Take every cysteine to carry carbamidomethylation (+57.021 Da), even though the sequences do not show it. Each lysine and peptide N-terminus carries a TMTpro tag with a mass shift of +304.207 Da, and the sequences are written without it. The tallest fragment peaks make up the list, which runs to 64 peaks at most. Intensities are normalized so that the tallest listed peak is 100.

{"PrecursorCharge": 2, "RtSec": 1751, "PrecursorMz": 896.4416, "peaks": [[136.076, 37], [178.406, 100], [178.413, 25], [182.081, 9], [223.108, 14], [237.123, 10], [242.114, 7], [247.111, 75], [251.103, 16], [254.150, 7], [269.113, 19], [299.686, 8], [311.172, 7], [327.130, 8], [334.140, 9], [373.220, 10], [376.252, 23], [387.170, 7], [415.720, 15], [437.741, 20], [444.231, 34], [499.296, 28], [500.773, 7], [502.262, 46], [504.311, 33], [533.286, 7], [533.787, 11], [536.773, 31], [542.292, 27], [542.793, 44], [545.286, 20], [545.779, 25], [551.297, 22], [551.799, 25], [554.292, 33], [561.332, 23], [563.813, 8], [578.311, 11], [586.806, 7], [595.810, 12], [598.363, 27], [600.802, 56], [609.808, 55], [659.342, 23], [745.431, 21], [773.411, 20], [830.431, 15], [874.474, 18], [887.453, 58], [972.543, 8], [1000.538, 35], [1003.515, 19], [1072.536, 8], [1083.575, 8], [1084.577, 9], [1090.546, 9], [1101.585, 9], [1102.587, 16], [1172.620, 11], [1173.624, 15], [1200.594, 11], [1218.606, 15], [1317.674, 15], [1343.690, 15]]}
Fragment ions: {"182.081": "y_1", "269.113": "y_2", "376.252": "b_1", "504.311": "b_2", "561.332": "b_3", "773.411": "b_5", "830.431": "b_6", "887.453": "b_7", "1000.538": "b_8", "1101.585": "b_9", "1172.620": "b_10", "251.103": "y_2-H2O", "1083.575": "b_9-H2O", "972.543": "a_8", "327.130": "internal GPDG", "136.076": "immonium Y", "1084.577": "b_9-H2O 13C", "1173.624": "b_10 13C"}
Suggested sequence: AQGPDGGLTASTYSY
Estimated probability: 99%
Alternatives: none
Molecular formula: C72[13C]7H119N17[15N]2O28; Precursor error: +2.2 ppm; Explained intensity: 26%; Backbone bonds with an ion: 11 of 14; Protein match: Nicotinate phosphoribosyltransferase (NAPRT, Q6XQN6); Taxon: Homo sapiens; Cleavage: one end was not made by the enzyme; Stretches of unproven order: P4-D5, S11-Y13

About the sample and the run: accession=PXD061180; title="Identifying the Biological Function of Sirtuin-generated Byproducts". The sample was prepared from Homo sapiens. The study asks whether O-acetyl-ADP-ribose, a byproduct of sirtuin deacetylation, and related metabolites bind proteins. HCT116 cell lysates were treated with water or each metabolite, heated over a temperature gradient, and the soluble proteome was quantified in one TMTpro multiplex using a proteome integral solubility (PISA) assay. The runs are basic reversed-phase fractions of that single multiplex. Conditions of this sample: strain: HCT116; material: cell lysate; extract: soluble fraction after 48-58 °C heat gradient; multiplexed treatments: water control, O-acetyl-ADP-ribose, ADP-ribose, nicotinamide, NAD, AMP (1 mM each). Proteolysis was carried out with trypsin. MS/MS on Orbitrap Fusion Lumos, fragmentation by HCD.